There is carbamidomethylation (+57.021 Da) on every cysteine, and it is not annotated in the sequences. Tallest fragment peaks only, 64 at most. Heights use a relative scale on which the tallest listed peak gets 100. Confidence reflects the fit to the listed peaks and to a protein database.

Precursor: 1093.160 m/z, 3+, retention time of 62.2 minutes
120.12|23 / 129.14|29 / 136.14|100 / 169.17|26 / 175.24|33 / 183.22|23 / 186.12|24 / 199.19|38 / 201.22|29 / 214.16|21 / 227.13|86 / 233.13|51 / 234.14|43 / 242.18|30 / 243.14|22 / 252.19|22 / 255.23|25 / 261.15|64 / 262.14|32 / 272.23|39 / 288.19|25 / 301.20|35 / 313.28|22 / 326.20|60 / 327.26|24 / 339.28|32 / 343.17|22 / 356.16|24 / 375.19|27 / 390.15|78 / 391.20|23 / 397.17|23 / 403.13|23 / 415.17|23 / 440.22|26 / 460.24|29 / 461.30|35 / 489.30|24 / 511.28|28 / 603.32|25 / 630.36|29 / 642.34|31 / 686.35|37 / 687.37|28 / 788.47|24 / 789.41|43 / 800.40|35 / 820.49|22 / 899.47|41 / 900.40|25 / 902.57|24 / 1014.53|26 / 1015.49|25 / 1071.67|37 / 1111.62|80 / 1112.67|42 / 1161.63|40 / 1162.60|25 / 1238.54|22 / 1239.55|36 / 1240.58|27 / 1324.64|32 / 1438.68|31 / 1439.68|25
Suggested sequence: YPEVNASIDGDDVVYHN(deam)YFDVSM(ox)AVSTPR
P(correct): 0.55
Could also be: YPEVNASIDGDDVVYHNYFDVSM(ox)AVSTPR selected as M+1 (0.10); YPEVN(deam)ASIDGDDVVYHNYFDVSM(ox)AVSTPR (0.10); something unlisted (0.25)
Observed mass: 3276.458 Da
Fragment assignments under the best match:
120.12|23 = Imm-F / 129.14|29 = ? / 136.14|100 = Imm-Y / 169.17|26 = ? / 175.24|33 = y1 / 183.22|23 = ? / 186.12|24 = ? / 199.19|38 = ? / 201.22|29 = ? / 214.16|21 = ? / 227.13|86 = ? / 233.13|51 = a2 / 234.14|43 = ? / 242.18|30 = ? / 243.14|22 = ? / 252.19|22 = ? / 255.23|25 = y2-NH3 / 261.15|64 = b2 / 262.14|32 = ? / 272.23|39 = y2 / 288.19|25 = ? / 301.20|35 = ? / 313.28|22 = ? / 326.20|60 = ? / 327.26|24 = ? / 339.28|32 = ? / 343.17|22 = ? / 356.16|24 = y3-NH3 / 375.19|27 = ? / 390.15|78 = b3 / 391.20|23 = b3 M+1 / 397.17|23 = ? / 403.13|23 = ? / 415.17|23 = ? / 440.22|26 = ? / 460.24|29 = y4 / 461.30|35 = ? / 489.30|24 = b4 / 511.28|28 = ? / 603.32|25 = b5 / 630.36|29 = y6 / 642.34|31 = ? / 686.35|37 = ? / 687.37|28 = ? / 788.47|24 = ? / 789.41|43 = ? / 800.40|35 = ? / 820.49|22 = ? / 899.47|41 = ? / 900.40|25 = ? / 902.57|24 = y15++ / 1014.53|26 = ? / 1015.49|25 = ? / 1071.67|37 = ? / 1111.62|80 = ? / 1112.67|42 = ? / 1161.63|40 = b11 / 1162.60|25 = b11 M+1 / 1238.54|22 = ? / 1239.55|36 = ? / 1240.58|27 = ? / 1324.64|32 = b23++ / 1438.68|31 = ? / 1439.68|25 = ?

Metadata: Sampled organism(s): Escherichia coli. The proteins were cleaved with trypsin. MS instrument: Orbitrap Fusion Lumos | fragmentation: HCD. The fragment scans are low resolution (about ±0.5 m/z).